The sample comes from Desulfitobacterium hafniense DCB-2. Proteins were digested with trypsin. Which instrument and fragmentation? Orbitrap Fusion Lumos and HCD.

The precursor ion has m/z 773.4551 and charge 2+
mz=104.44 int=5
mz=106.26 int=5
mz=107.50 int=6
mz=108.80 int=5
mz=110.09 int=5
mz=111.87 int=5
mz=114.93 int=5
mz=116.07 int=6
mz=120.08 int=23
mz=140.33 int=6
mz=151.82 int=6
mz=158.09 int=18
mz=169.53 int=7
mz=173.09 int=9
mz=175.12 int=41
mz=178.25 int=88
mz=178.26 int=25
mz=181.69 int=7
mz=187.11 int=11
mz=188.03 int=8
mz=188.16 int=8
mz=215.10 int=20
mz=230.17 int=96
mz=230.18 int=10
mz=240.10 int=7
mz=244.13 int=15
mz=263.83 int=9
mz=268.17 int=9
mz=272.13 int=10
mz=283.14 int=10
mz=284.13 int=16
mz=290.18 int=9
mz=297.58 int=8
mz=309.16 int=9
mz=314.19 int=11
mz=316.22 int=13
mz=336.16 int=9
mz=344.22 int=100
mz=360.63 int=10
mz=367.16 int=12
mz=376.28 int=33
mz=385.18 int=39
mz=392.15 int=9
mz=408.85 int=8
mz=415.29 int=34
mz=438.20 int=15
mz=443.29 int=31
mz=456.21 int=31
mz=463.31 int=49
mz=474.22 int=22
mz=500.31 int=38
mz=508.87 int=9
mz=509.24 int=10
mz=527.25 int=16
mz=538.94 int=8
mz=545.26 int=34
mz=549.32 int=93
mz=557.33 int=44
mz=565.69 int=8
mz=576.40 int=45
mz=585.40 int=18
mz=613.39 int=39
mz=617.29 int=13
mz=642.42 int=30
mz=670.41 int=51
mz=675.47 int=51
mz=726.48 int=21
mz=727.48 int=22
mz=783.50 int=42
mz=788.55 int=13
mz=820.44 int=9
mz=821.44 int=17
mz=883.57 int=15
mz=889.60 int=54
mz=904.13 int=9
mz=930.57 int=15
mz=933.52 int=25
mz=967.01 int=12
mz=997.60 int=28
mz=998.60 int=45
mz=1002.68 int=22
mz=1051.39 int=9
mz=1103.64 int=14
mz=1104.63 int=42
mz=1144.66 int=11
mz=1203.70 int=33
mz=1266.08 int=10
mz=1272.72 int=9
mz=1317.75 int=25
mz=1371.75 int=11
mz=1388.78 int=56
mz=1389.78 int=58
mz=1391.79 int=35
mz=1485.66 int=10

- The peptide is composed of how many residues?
  Its length is 13 residues.

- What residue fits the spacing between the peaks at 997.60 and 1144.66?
  Between the peaks lies a gap of 147.06, matching phenylalanine (F), for which the residue mass is 147.07.

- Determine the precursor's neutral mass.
  Neutral mass: 1544.896 Da; formula: (m/z − 1.00728) × 2.

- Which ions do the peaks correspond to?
  y1 +R at 175.12, y5 at 549.32, y8 +GVD at 820.44, y9 +I at 933.52, y11 +GL at 1103.64, b1 +[+229.1629]-N at 344.22, b2 +V at 443.29, b3 +G at 500.31, b4 +L at 613.39, b5 +I at 726.48, b6 +G at 783.50, b8 +VD at 997.60, b9 +F at 1144.66, b11 +AG at 1272.72, y1-NH3 at 158.09, y3-NH3 at 314.19, a1 at 316.22, a2 at 415.29, a4 at 585.40, int. GVD at 272.13, imm(F) at 120.08, intact tag at 230.17

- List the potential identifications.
  [+229.1629]-NVGLIGVDFAGVR
Confidence in the match: 0.99
Alternatives: none